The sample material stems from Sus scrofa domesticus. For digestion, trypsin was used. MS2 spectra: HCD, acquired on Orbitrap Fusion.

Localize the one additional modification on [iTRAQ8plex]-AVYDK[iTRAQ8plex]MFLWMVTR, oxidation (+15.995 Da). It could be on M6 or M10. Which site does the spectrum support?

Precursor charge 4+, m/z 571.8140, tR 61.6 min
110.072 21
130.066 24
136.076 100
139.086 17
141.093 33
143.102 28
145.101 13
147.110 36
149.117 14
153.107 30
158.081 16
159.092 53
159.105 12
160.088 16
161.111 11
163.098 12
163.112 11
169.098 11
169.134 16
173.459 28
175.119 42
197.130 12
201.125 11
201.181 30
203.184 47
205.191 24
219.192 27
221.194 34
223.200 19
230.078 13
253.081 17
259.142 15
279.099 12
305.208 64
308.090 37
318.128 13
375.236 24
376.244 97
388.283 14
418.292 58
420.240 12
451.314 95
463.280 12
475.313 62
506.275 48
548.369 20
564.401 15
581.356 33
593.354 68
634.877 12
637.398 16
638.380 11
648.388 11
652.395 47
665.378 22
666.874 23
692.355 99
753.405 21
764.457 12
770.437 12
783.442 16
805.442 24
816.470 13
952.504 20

y4 at 506.275, y5 at 692.355 and y6 at 805.442 will fit M6 but will not fit M10. Modified at M6: [iTRAQ8plex]-AVYDK[iTRAQ8plex]M[Oxidation]FLWMVTR.

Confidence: 99%
Marked peaks:
136.076: Imm-Y
159.092: Imm-W
175.119: y1
259.142: y2-NH3
375.236: y3
376.244: b1
475.313: b2
506.275: y4
593.354: b5++
638.380: b3
666.874: b6++
692.355: y5
753.405: b4
805.442: y6
952.504: y7